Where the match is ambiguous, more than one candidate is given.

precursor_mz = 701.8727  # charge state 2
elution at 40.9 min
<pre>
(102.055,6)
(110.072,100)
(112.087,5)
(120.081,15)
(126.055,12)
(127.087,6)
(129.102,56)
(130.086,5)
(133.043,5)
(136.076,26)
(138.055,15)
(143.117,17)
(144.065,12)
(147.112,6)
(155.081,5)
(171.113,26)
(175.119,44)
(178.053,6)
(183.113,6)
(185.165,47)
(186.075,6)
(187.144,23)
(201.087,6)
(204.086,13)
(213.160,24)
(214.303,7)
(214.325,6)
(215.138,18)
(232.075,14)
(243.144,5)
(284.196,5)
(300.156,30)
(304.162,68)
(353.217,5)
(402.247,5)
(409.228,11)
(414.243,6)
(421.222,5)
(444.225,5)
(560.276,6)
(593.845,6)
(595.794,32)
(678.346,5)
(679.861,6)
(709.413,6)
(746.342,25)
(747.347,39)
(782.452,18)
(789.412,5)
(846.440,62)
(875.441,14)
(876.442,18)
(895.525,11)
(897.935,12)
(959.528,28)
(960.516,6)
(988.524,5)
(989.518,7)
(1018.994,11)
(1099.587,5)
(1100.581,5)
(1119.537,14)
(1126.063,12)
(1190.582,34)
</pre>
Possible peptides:
1. VIAC[+57.0215]IGEKLDER (99%)
Modifications: carbamidomethylation on C4
Precursor error: +1.6 ppm
Matched intensity: 40%
Bond coverage: 7 of 11
Neutral mass: 1401.731 Da
Residues the ladder does not order: V1-I2, E7-D10
Peak identities: 175.12 y1 +R, 304.16 y2 +E, 789.41 y6, 846.44 y7 +G, 959.53 y8 +I, 1119.54 y9 +C[+57.0215], 560.28 y9++, 1190.58 y10 +A, 595.79 y10++, 213.16 b2 +VI, 284.20 b3 +A, 444.23 b4 +C[+57.0215], 1099.59 b10, 185.17 a2, 300.16 internal IGE, 102.06 Imm-E, 112.09 Imm-R-NH3, 133.04 Imm-C(cam), 1100.58 b10 isotope

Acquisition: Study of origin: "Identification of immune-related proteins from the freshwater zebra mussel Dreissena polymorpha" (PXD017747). The sample material stems from Dreissena polymorpha. For digestion, trypsin was used. Instrument of acquisition: Q Exactive HF.